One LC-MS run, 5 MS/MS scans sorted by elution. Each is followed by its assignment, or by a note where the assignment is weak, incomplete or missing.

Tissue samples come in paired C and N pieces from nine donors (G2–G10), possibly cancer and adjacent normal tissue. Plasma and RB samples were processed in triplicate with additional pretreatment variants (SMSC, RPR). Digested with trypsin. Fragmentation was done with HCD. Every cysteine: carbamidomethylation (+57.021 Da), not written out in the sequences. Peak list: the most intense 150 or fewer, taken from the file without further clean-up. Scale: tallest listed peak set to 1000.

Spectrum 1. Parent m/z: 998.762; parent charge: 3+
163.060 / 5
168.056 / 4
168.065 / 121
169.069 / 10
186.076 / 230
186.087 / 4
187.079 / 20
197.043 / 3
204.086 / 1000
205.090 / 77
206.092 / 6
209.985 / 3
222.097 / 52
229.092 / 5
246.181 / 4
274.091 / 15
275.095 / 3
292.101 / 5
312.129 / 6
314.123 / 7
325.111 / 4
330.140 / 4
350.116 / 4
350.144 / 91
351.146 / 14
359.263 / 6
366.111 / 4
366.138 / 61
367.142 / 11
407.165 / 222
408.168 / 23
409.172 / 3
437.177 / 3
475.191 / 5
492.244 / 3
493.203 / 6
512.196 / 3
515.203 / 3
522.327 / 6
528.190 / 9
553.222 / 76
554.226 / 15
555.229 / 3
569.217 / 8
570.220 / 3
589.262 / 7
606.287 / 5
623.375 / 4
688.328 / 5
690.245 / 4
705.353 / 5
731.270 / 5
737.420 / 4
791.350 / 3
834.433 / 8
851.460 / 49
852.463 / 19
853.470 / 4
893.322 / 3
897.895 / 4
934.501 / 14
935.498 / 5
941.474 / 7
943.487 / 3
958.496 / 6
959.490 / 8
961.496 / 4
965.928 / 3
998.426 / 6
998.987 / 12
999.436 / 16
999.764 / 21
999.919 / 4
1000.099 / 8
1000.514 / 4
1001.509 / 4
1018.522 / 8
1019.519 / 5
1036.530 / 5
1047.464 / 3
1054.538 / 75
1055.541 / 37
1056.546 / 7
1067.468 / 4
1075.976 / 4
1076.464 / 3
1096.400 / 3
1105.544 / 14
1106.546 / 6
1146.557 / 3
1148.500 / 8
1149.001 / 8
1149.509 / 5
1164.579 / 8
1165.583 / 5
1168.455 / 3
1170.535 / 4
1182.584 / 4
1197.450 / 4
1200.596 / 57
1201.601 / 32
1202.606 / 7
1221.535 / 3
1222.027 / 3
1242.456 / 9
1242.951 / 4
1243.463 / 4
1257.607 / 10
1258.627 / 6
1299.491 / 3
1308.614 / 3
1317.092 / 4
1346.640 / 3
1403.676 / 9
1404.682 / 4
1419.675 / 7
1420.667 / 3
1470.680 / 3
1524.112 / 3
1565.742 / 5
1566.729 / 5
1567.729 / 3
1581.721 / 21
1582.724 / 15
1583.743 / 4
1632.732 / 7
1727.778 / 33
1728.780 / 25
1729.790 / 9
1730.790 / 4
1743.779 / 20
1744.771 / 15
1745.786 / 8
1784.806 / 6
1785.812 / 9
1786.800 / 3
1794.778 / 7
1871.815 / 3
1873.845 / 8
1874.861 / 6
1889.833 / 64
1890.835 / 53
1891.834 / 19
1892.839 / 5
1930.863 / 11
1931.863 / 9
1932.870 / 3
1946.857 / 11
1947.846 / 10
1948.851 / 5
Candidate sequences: none found

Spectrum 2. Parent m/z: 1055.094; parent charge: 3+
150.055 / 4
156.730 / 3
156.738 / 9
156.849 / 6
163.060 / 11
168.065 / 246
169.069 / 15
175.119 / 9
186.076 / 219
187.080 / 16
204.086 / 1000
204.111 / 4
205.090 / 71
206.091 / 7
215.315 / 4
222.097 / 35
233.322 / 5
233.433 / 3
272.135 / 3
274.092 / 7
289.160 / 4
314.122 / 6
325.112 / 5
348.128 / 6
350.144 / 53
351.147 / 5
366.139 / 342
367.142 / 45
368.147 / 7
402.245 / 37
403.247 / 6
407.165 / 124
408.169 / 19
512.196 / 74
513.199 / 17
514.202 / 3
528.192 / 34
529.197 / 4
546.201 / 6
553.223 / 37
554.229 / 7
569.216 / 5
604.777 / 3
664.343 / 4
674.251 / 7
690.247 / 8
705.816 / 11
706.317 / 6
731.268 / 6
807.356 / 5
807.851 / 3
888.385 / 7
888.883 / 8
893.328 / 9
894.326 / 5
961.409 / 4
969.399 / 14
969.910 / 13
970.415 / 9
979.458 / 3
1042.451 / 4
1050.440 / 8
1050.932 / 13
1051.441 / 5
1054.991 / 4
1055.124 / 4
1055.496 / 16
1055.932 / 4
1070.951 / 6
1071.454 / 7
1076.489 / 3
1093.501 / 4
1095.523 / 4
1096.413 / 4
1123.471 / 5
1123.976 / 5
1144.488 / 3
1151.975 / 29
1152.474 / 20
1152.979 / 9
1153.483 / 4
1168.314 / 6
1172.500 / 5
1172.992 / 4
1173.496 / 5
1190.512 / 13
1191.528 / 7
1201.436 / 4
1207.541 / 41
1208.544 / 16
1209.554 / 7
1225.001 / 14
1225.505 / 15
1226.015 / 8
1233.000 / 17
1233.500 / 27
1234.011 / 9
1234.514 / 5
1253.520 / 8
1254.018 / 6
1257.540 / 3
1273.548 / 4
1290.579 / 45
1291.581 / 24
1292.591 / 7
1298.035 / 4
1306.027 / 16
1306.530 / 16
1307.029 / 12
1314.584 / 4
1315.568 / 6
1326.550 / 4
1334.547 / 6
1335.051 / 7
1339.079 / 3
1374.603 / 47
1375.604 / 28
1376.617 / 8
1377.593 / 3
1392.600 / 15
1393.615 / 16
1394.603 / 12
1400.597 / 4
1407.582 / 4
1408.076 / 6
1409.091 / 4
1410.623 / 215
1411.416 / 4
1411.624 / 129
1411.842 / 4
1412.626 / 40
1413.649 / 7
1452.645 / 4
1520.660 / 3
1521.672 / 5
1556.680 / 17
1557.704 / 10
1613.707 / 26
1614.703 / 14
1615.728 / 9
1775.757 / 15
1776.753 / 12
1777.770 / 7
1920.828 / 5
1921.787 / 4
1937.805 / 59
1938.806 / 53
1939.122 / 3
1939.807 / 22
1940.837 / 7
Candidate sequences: unidentified

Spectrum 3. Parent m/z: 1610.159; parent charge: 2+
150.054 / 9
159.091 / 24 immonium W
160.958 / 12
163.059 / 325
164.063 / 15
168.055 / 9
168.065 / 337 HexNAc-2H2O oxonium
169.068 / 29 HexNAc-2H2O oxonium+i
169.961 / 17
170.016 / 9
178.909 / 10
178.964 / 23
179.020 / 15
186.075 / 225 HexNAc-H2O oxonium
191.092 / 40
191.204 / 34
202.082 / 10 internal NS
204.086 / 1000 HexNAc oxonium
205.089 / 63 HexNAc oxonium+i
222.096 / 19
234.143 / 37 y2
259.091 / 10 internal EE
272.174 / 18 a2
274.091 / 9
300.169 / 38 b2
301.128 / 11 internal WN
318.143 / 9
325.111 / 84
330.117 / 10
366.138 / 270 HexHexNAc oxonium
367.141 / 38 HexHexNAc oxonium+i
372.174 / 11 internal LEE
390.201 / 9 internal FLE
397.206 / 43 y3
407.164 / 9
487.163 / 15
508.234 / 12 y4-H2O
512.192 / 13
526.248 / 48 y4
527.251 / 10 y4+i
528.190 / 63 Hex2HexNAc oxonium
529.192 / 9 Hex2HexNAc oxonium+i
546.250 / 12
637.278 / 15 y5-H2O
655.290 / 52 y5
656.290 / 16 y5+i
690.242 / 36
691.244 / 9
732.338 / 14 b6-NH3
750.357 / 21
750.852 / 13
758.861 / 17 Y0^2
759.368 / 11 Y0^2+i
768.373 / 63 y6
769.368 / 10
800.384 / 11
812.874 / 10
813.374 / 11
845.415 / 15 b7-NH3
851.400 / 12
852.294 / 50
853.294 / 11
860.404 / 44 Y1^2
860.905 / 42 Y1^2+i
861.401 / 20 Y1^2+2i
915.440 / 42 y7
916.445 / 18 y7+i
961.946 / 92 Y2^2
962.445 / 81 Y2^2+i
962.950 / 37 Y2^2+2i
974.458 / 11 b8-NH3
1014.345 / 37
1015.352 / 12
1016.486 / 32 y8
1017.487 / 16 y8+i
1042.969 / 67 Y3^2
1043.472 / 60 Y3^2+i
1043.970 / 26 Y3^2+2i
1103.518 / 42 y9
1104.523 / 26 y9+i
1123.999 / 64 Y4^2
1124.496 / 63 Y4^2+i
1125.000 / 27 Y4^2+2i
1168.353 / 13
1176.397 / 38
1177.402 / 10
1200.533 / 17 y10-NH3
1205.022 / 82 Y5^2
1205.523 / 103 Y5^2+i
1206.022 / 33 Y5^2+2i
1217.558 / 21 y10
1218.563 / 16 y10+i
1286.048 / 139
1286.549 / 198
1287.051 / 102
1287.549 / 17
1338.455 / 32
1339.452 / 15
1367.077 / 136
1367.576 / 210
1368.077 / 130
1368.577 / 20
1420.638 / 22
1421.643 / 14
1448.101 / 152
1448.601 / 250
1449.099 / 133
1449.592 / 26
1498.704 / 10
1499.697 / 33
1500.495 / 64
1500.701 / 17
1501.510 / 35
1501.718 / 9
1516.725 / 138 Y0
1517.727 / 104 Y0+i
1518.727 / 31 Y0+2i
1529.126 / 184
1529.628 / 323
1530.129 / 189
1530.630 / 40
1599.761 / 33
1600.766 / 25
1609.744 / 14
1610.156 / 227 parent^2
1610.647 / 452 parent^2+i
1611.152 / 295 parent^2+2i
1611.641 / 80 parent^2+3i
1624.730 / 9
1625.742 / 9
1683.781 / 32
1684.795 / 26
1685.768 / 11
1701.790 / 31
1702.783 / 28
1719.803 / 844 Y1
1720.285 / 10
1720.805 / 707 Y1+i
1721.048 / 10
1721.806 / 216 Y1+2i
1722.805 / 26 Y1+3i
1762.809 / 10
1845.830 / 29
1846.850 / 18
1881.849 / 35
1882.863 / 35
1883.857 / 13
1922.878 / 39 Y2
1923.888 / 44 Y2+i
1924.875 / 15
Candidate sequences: {"LWNSTFLEEYSK, glycosylated (about 1703 Da of glycan, composition uncertain)": 0.90}

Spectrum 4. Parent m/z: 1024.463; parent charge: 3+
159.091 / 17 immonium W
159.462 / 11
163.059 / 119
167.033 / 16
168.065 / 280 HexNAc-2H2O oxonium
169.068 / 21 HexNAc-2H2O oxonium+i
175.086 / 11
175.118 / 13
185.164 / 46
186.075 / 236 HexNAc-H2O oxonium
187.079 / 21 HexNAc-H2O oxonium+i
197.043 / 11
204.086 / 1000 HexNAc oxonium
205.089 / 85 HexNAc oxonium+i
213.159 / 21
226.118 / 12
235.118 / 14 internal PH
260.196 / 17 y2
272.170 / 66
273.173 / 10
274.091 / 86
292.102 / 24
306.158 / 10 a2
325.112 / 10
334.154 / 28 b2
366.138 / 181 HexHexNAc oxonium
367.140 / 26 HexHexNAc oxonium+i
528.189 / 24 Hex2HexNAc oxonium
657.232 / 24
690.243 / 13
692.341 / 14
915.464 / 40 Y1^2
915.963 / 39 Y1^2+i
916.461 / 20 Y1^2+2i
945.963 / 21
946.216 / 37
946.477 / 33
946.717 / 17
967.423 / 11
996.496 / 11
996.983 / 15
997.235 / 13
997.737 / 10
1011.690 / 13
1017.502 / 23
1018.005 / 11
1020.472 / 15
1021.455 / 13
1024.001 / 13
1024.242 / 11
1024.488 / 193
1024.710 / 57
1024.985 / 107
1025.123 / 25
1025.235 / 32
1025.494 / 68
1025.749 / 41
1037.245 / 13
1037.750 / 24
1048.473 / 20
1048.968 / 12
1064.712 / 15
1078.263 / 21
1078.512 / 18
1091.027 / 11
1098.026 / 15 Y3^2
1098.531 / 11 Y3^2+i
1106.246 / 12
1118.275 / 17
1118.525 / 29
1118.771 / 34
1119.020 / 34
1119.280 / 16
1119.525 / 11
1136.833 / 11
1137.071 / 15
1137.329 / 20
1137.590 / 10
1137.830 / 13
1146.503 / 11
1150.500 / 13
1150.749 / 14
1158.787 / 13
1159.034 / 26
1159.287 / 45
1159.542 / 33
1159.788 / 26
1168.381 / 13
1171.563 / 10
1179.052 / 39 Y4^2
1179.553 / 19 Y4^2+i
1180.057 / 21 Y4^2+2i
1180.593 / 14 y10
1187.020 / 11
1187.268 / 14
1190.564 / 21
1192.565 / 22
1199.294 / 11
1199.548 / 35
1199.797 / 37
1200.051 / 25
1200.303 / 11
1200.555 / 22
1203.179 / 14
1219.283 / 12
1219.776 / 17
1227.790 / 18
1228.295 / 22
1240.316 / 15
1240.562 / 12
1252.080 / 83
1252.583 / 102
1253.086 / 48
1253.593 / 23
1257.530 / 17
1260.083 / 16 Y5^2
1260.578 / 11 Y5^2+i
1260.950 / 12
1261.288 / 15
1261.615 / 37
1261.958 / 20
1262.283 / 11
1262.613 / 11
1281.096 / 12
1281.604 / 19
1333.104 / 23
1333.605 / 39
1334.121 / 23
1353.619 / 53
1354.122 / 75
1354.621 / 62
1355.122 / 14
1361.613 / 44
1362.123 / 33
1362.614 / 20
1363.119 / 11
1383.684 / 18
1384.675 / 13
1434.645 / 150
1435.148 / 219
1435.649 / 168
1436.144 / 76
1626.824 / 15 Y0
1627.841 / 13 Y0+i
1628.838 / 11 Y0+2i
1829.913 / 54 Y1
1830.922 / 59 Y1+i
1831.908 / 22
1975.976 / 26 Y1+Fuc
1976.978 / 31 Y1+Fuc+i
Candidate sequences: {"FWLPHNVTWADLK, glycosylated (about 1445 Da of glycan, composition uncertain)": 0.90}

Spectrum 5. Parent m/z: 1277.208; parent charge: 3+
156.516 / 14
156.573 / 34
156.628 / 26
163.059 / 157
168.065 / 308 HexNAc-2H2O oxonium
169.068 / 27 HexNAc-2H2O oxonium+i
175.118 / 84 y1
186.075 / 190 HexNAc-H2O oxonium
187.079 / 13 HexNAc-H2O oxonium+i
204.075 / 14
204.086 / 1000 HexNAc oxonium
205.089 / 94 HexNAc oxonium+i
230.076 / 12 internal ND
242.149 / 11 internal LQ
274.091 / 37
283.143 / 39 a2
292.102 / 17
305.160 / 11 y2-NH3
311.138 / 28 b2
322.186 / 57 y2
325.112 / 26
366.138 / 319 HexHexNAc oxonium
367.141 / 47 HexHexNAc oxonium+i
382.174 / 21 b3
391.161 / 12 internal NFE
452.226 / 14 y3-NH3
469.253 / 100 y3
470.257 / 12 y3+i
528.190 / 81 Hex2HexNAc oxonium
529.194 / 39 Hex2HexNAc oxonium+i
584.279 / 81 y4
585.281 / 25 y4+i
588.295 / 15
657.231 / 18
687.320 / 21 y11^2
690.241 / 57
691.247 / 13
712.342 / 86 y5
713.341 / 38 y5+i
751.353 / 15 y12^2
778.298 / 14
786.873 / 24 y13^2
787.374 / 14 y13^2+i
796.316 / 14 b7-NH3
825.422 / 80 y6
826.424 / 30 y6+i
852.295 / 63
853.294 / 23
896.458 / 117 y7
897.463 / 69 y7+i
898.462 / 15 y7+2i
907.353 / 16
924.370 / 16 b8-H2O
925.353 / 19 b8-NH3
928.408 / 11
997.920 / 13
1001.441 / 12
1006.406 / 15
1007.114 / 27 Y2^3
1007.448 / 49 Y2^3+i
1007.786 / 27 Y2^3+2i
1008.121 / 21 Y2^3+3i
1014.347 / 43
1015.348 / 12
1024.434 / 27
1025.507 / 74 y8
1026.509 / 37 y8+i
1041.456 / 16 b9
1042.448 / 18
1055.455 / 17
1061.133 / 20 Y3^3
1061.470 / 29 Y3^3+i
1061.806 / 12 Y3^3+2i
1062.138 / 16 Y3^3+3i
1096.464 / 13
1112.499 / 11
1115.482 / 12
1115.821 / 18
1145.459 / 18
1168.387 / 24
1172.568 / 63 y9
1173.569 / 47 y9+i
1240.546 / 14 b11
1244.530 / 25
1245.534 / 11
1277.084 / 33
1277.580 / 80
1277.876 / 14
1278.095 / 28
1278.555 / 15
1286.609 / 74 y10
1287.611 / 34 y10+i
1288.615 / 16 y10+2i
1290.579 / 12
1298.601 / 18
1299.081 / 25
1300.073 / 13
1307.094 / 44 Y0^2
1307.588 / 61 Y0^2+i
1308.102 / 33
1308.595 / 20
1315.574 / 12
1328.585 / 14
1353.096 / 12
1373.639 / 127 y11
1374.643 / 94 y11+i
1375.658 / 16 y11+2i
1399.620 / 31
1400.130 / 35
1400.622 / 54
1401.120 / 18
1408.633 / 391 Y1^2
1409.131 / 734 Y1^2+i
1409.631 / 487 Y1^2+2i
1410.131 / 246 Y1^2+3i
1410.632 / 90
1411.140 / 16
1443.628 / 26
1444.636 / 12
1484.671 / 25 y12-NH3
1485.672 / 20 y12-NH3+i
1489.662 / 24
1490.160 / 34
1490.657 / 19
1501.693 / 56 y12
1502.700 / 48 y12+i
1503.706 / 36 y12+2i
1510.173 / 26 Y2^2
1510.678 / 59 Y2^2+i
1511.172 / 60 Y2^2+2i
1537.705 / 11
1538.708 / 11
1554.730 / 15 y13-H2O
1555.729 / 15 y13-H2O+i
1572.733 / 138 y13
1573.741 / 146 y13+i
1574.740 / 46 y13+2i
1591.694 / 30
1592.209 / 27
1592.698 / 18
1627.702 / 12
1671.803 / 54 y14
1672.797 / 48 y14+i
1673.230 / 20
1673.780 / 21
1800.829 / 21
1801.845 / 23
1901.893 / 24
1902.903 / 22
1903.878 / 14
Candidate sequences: {"FYATNDTEVAQSNFEALQDFFR carrying about 1216 Da of N-glycan of unsettled composition": 0.90}